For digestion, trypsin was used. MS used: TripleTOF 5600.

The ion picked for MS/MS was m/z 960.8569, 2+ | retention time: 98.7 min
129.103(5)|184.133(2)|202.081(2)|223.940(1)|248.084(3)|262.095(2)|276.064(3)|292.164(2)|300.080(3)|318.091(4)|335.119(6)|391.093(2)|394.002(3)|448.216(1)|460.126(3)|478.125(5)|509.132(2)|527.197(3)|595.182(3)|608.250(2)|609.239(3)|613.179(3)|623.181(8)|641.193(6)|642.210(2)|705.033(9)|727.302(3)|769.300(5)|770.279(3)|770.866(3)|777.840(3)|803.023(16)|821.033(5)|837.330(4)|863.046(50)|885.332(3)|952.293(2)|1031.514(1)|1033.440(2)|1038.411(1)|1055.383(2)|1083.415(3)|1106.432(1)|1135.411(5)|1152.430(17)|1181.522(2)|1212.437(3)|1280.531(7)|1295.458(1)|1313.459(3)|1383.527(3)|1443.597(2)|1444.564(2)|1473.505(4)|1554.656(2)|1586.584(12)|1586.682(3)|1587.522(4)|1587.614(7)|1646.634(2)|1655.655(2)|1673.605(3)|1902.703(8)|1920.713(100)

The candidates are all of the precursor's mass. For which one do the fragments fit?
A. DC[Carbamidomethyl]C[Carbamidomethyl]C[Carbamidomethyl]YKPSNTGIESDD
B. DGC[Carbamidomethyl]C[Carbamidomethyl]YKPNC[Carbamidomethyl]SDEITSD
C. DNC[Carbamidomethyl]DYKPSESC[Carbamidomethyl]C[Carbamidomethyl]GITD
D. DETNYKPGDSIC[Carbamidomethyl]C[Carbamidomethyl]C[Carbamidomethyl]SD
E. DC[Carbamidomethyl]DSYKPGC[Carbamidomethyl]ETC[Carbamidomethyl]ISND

Candidate E. b and y ions with a match: 1 for A, 0 for B, 0 for C, 0 for D and 16 for E.

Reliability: 0.99
Annotation:
  248.084 y2 +ND
  335.119 y3 +S
  1055.383 y9
  1152.430 y10 +P
  1280.531 y11 +K
  1443.597 y12 +Y
  276.064 b2 +DC[Carbamidomethyl]
  391.093 b3 +D
  478.125 b4 +S
  641.193 b5 +Y
  1212.437 b10
  1313.459 b11 +T
  1473.505 b12 +C[Carbamidomethyl]
  1586.584 b13 +I
  1673.605 b14 +S
  837.330 b14++
  318.091 y3-NH3
  1135.411 y10-NH3
  623.181 b5-H2O
  1295.458 b11-H2O
  885.332 b15-H2O++
  1920.713 p